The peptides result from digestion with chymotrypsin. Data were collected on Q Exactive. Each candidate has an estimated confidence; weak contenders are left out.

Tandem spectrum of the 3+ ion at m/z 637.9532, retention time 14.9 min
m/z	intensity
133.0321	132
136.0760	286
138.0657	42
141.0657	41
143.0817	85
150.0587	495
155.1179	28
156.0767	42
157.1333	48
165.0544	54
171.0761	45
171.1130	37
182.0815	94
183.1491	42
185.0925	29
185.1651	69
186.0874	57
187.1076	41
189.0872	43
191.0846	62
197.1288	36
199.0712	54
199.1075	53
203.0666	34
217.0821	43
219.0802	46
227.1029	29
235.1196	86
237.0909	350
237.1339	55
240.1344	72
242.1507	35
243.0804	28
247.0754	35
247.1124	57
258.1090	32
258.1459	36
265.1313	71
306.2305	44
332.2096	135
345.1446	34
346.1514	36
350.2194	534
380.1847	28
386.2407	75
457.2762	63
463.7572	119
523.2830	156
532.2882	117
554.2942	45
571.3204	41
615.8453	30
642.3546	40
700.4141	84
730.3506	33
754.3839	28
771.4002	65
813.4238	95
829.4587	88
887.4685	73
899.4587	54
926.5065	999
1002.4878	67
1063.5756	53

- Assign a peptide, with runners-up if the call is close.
  KSAVANAEQKEMGDSESM - 0.99

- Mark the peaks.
  150.0587  y1
237.0909  y2
386.2407  b4
457.2762  b5
571.3204  b6
642.3546  b7
771.4002  b8
899.4587  b9
730.3506  b14²⁺
219.0802  y2-H2O
199.1075  b2-NH3
554.2942  b6-NH3
240.1344  int(SAV-H2O)
242.1507  int(AVA)
258.1459  int(SAV)